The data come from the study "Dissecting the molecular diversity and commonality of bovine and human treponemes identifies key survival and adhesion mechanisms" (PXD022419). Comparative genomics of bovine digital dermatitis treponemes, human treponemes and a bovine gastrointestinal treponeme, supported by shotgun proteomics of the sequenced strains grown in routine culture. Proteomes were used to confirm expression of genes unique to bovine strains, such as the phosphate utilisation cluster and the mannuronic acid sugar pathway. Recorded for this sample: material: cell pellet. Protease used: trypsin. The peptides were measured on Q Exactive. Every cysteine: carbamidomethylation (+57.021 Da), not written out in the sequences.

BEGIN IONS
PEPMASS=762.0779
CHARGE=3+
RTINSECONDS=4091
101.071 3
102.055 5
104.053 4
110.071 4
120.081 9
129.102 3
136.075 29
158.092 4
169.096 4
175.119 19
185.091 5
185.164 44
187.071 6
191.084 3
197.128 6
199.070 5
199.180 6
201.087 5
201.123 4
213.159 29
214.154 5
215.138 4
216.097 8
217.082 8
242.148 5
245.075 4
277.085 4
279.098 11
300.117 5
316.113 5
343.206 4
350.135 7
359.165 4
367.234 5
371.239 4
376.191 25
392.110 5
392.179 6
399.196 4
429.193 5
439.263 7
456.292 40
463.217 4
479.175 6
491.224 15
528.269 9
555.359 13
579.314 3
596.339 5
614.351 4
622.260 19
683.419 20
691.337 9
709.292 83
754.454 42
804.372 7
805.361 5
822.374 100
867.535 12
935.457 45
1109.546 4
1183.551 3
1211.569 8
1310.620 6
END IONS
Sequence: QLGLTTPTTLDEM[+15.9949]IAQVPAIR, 90%
Chemical formula: C99H170N26O33S
Error: -1.1 ppm
Share of listed intensity explained: 25%
Cleavages seen: 8 of 20
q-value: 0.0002
Precursor neutral mass: 2283.212 Da
Order not fixed by the main ion series: Q1-L2, G3-T6, P7-M13, P18-I20
Assigned peaks: 754.454 y7, 456.292 y4, 683.419 y6, 175.119 y1, 555.359 y5, 867.535 y8, 528.269 internal PTTLD, 439.263 y4-NH3, 596.339 b6-H2O, 392.110 internal DEM[+15.9949], 102.055 immonium E, 214.154 a2, 242.148 b2, 158.092 y1-NH3, 614.351 b6, 104.053 immonium M, 101.071 a1
Apparently also in the isolation window: VLYDAEISQIHQSVTDTNVILSMDNSR (4+), giving 213.159 b2, 376.191 y3, 622.260 y5, 709.292 y6, 822.374 y7, 935.457 y8